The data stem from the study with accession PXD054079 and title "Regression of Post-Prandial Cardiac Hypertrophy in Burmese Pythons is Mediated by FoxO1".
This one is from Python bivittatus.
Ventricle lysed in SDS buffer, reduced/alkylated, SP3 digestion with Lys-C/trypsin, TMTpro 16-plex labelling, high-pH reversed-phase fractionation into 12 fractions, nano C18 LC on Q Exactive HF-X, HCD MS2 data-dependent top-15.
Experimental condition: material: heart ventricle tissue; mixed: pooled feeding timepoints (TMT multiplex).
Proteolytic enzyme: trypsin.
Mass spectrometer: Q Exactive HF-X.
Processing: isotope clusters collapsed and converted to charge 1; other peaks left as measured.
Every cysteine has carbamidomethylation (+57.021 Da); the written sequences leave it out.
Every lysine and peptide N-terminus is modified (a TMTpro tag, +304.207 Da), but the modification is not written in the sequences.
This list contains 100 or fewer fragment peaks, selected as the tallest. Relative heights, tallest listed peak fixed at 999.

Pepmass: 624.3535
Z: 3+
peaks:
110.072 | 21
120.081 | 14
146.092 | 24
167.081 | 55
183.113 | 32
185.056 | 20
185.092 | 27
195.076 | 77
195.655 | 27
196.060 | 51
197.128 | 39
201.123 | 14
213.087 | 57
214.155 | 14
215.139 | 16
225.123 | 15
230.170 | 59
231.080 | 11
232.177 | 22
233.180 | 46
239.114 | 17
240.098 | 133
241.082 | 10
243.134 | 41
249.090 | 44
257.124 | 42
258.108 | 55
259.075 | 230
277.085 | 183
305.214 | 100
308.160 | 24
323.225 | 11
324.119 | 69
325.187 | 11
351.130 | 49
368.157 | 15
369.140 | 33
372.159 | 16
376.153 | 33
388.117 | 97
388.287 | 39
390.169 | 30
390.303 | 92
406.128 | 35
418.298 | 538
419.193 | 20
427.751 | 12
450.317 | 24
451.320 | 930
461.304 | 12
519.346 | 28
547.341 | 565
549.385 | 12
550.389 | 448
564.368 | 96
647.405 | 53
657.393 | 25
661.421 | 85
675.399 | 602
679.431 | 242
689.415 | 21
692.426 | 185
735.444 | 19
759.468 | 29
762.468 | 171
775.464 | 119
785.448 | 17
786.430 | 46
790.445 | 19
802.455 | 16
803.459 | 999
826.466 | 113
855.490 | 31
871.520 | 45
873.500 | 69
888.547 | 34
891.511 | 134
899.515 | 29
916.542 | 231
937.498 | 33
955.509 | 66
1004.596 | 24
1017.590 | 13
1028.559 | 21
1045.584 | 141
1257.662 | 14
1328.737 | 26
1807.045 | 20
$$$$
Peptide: IEQQIEM(ox)EVK (99%)
Modifications: oxidation on M7
Theoretical neutral mass: 1870.0367 Da
Precursor error: +1.1 ppm
Matched intensity: 82%
Measured neutral mass: 1870.039 Da
Ion assignments: {"y(1)": 451.320, "y(2)": 550.389, "y(3)": 679.431, "y(4)": 826.466, "y(5)": 955.509, "b(1)": 418.298, "b(2)": 547.341, "b(3)": 675.399, "b(4)": 803.459, "b(5)": 916.542, "b(6)": 1045.584, "y(3)-H2O": 661.421, "y(4)-CH4SO": 762.468, "y(5)-CH4SO": 891.511, "y(5)-H2O": 937.498, "y(6)-CH4SO": 1004.596, "b(3)-H2O": 657.393, "b(4)-H2O": 785.448, "b(4)-NH3": 786.430, "b(5)-NH3": 899.515, "b(6)-NH3": 1028.559, "b(8)-CH4SO": 1257.662, "a(1)": 390.303, "a(2)": 519.346, "a(3)": 647.405, "a(4)": 775.464, "a(5)": 888.547, "a(6)": 1017.590, "internal IE-CO": 215.139, "internal IE-H2O": 225.123, "internal EQ-H2O": 240.098, "internal IE": 243.134, "internal EM(ox)-CO": 249.090, "internal QQ": 257.124, "internal EQ": 258.108, "internal EM(ox)-H2O": 259.075, "internal EM(ox)": 277.085, "internal IEM(ox)-H2O": 372.159, "internal M(ox)EV": 376.153, "internal EM(ox)E-H2O": 388.117, "internal IEM(ox)": 390.169, "internal EM(ox)E": 406.128, "tag ion": 305.214}